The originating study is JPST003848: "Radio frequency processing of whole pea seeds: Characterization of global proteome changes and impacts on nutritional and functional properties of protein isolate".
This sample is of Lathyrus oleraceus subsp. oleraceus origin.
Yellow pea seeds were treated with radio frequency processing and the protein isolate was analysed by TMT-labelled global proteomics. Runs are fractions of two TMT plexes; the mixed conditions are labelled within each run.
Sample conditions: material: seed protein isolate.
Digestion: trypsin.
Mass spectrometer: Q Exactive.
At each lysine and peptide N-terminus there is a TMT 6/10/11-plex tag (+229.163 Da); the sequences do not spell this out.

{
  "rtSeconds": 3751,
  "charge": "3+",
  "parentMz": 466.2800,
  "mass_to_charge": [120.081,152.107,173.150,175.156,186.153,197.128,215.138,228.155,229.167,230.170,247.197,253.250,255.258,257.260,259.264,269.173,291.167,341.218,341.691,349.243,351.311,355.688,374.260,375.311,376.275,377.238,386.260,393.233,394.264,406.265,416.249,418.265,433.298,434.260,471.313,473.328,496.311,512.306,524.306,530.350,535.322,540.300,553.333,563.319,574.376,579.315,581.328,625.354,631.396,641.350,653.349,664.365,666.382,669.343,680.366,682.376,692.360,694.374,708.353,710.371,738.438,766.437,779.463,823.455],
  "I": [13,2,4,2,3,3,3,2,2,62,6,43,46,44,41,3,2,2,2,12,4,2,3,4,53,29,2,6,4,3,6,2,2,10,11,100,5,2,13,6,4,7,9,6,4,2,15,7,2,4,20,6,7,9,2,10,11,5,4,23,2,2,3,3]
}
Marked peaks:
m/z 120.081: Imm-F
m/z 230.170: tag ion
m/z 349.243: a1
m/z 376.275: y1
m/z 377.238: b1
m/z 433.298: y2
m/z 496.311: a2
m/z 524.306: b2
m/z 530.350: y3
m/z 625.354: a3
m/z 631.396: y4
m/z 653.349: b3
m/z 738.438: a4
m/z 766.437: b4
Sequence: FFEITPGK
How sure: 0.99
Chemical formula: C62[13C]8H107N11[15N]2O16
Monoisotopic mass: 1395.8168 Da
From protein: Vicilin 47k (vc-2, D3VND7)
Location: 266-273
Taxon: Pisum sativum